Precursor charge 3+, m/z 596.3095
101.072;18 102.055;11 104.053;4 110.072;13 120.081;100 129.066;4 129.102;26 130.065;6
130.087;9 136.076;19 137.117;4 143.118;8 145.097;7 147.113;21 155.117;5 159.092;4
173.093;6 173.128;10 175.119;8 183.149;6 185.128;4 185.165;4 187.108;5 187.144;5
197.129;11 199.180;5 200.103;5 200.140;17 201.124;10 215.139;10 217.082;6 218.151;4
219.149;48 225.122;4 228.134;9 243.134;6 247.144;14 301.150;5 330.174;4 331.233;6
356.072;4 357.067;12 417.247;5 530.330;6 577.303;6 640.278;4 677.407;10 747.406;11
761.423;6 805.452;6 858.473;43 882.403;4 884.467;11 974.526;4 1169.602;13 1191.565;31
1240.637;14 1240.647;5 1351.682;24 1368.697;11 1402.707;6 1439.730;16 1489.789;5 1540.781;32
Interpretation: FVTAQAGDLHAVMDLAK [very high]
PTMs: none
Intensity explained: 58%
Bonds covered: 11 of 16
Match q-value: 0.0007
Precursor neutral mass: 1785.907 Da
Ions assigned:
101.07 → imm. Q
104.05 → imm. M
110.07 → imm. H
120.08 → imm. F
129.07 → int(AG)
129.10 → y1-H2O
130.09 → y1-NH3
145.10 → int(TA-CO)
147.11 → y1
173.09 → int(TA)
185.13 → int(LA)
200.10 → int(AQ)
200.14 → y2-H2O
201.12 → y2-NH3
218.15 → y2
219.15 → a2
247.14 → b2
301.15 → int(TAQ)
330.17 → y6-NH3²⁺
331.23 → y3
577.30 → y5
747.41 → y7
884.47 → y8
1169.60 → y11
1240.64 → y12
1368.70 → y13
1439.73 → y14
1540.78 → y15

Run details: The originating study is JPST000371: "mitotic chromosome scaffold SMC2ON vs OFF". The sample originates from Gallus gallus. Experimental condition: material: mitotic chromosome scaffold; silac mix: SMC2 on versus SMC2 off. Proteins were digested with trypsin. The instrument used was LTQ Orbitrap Velos.